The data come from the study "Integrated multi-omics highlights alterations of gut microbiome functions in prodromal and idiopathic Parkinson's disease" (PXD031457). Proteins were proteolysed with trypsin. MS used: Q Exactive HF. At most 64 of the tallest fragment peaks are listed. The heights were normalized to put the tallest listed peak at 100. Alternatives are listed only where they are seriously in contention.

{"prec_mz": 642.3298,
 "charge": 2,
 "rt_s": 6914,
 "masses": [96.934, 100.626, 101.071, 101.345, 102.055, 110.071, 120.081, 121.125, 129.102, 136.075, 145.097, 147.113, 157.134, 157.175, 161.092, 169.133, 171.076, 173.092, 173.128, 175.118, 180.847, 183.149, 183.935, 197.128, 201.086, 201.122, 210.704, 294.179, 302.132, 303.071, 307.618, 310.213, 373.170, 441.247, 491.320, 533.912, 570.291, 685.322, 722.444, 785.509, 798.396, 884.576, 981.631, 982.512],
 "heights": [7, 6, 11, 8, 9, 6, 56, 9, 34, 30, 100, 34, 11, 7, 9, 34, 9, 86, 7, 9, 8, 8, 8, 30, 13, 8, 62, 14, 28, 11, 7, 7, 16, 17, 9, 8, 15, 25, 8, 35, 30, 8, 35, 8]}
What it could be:
1. TAEAILDEFFK (prob. 99%)
Modifications: none; Elemental formula: C60H90N12O19; Calculated monoisotopic mass: 1282.6445 Da; Backbone bonds with an ion: 9 of 10; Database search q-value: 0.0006
Peak assignments: imm. E (102.055), imm. F (120.081), y1-H2O (129.102), a2 (145.097), y1 (147.113), b2 (173.092), internal AE (201.086), y2 (294.179), b3 (302.132), b4 (373.170), y3 (441.247), y4 (570.291), y5 (685.322), y6 (798.396), y8 (982.512)